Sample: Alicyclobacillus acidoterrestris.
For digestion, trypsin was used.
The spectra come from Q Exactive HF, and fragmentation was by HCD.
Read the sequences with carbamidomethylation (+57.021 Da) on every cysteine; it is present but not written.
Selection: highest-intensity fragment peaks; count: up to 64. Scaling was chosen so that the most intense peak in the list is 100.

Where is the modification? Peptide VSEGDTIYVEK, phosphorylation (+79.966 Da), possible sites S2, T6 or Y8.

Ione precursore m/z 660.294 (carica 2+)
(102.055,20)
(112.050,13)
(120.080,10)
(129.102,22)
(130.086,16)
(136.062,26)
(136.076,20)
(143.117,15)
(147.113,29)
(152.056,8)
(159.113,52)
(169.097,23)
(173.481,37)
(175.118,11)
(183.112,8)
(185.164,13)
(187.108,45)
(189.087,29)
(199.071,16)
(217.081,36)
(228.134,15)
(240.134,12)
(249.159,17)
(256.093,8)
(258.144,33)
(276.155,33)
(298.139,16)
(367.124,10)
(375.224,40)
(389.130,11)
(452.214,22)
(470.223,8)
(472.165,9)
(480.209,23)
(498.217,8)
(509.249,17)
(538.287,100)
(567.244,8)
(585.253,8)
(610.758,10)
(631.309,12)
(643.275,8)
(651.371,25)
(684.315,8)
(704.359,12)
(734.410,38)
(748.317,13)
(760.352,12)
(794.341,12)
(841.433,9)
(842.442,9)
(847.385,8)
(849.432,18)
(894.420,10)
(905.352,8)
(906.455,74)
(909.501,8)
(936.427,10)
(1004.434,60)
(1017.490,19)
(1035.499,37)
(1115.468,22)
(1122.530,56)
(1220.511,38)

What is seen for y4 at 538.287 and y5 at 651.371 fits T6 and does not fit Y8. The assignment to T6 agrees with b2 at 187.108, y9 2+ at 567.244 and y8 at 1004.434, while the assignment to S2 does not. The answer is T6, corresponding to VSEGDT[Phospho]IYVEK.

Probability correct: 99%
Peaks accounted for: immonium E (102.055); y1-H2O (129.102); y1-NH3 (130.086); immonium Y (136.076); y1 (147.113); a2 (159.113); b2-H2O (169.097); b2 (187.108); internal-SE-CO (189.087); internal-SE-H2O (199.071); internal-SE (217.081); y2-H2O (258.144); y2 (276.155); b3-H2O (298.139); y3 (375.224); internal-SEGD (389.130); y4 (538.287); y9 2+ (567.244); y10 2+ (610.758); y5 (651.371); b7-H3PO4 (684.315); y6-H3PO4 (734.410); b8-H3PO4 (847.385); y7-H3PO4 (849.432); y8-H3PO4 (906.455); y8 (1004.434); y9-H3PO4 (1035.499); y9-H2O (1115.468); y10-H3PO4 (1122.530); y10 (1220.511)